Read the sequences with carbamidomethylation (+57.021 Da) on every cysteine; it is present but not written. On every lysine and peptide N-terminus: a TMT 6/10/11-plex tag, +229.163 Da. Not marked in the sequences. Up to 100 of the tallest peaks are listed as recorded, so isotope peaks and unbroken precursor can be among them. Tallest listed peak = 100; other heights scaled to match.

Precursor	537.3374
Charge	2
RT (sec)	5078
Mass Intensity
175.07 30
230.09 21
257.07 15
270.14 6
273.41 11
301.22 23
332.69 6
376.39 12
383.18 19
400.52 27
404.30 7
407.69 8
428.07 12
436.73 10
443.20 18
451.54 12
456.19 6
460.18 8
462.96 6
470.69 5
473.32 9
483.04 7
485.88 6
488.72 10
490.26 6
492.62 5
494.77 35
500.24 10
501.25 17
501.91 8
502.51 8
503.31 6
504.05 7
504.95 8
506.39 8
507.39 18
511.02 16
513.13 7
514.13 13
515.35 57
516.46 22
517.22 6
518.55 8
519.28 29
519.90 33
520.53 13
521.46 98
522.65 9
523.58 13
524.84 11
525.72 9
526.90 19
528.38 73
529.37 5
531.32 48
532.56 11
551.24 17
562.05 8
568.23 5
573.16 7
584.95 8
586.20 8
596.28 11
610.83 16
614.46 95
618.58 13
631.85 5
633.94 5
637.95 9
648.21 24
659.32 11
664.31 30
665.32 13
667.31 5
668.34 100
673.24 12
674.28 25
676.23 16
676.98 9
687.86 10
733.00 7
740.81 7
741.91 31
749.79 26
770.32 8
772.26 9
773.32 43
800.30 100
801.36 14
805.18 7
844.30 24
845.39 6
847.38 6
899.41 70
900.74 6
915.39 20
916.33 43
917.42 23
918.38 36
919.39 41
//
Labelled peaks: y1 (175.07), y2-NH3 (257.07), b1 (301.22), y3-NH3 (443.20), y3 (460.18), a3 (473.32), b3 (501.25), parent-H2O^2+ (528.38), y4 (573.16), b4-H2O (596.28), b4 (614.46), y5 (674.28), y6 (773.32), b5 (800.30), b5 isotope (801.36), b6 (899.41)
What it could be:
* AVTLWVR [0.95]
Elemental formula: C48[13C]4H85N12[15N]O11; Share of listed intensity explained: 29%; Cleavages seen: 6 of 6; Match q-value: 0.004; Source protein: GDP-fucose protein O-fucosyltransferase 1 (Pofut1, Q91ZW2); Neutral mass: 1072.660 Da; Stretches of unproven order: none

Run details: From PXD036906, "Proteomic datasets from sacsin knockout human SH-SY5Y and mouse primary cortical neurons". Species sampled: Mus musculus. Protease used: trypsin. Fragmentation used: CID. Fragment masses are of low resolution, good to about 0.5 m/z.